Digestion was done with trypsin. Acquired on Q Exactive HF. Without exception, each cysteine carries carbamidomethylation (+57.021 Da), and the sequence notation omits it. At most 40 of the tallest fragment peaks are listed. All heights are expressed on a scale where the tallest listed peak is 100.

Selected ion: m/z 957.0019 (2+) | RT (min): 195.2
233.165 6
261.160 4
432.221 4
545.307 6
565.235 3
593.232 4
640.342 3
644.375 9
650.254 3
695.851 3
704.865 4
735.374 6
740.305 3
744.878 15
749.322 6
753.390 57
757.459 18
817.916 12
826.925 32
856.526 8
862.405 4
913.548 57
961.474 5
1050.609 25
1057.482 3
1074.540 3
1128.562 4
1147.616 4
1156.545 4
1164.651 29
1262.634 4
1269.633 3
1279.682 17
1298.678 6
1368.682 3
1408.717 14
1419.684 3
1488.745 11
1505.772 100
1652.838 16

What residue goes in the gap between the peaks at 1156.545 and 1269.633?
Delta = 113.088; match: leucine or isoleucine (L/I) (residue mass 113.084).

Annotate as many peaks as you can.
a2 (233.165), b2 (261.160), y4 (432.221), y5 (545.307), internal PEDNH (593.232), y12 2+ (640.342), y6 (644.375), internal PEDNHG (650.254), y13 2+ (704.865), y14-NH3 2+ (744.878), y14 2+ (753.390), y7 (757.459), y15-H2O 2+ (817.916), y15 2+ (826.925), y8 (856.526), y9 (913.548), y10 (1050.609), b9 (1057.482), y11-NH3 (1147.616), b10 (1156.545), y11 (1164.651), b11 (1269.633), y12 (1279.682), y13 (1408.717), y14-NH3 (1488.745), y14 (1505.772), y15 (1652.838)

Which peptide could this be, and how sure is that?
FIFPEDNHGVIVLAEGR
Match confidence: 0.99

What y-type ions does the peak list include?
y4, y5, y6, y7, y8, y9, y10, y11, y12, y13, y14 and y15.

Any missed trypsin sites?
No.